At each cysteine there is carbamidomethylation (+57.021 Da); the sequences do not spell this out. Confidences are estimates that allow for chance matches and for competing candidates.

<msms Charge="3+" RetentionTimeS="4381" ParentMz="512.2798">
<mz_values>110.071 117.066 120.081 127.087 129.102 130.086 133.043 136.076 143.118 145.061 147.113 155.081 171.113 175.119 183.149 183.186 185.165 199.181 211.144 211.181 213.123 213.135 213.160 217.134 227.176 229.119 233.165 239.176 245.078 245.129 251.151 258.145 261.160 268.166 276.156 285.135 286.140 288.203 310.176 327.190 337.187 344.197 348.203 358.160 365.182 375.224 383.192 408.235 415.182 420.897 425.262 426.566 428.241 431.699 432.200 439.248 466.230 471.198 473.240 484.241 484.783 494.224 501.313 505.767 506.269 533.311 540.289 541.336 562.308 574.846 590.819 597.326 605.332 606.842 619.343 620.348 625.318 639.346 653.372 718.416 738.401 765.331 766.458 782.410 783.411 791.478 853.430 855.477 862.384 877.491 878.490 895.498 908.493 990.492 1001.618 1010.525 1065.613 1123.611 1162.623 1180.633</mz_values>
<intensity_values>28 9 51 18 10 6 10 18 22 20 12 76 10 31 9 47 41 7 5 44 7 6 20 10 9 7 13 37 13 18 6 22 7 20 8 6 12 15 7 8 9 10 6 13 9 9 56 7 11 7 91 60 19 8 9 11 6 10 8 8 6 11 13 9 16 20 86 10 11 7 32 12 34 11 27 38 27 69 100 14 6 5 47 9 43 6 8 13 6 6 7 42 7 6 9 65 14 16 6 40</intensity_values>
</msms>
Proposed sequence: SGLPGLDEIIDHLR (secure)
Modified residues: none
Formula: C67H111N19O22
Precursor mass error: +1.6 ppm
Intensity explained: 58%
Protein's organism: Dehalobacter restrictus
Observed mass: 1533.818 Da
Assignments:
653.372  y5
425.262  y3
540.289  y4
155.081  internal-PG
639.346  y11++
1010.525  y8
426.566  y11+++
383.192  internal-PGLD
766.458  y6
895.498  y7
1180.633  y10
590.819  y10++
175.119  y1
110.071  Imm-H
625.318  internal-PGLDEI
258.145  b3
143.118  internal-GL-CO
268.166  internal-GLP
145.061  b2
127.087  internal-PG-CO
1123.611  y9
288.203  y2
245.078  internal-DE
358.160  internal-LDE
286.140  internal-GLD
562.308  y9++
415.182  internal-GLDE
439.248  y7-H2O++
171.113  internal-GL
183.149  internal-LP-CO
227.176  internal-II
505.767  y8++
117.066  a2
337.187  b4-H2O
327.190  y5++
199.181  internal-II-CO
408.235  y3-NH3
229.119  internal-LD
251.151  internal-HL
1162.623  y10-H2O
877.491  y7-H2O
213.135  y3++
211.144  internal-LP

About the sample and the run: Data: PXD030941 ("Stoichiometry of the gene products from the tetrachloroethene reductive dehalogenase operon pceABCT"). The sample was obtained from Dehalobacter restrictus. For digestion, trypsin was used. Instrument: Orbitrap Exploris 480; fragmentation: HCD.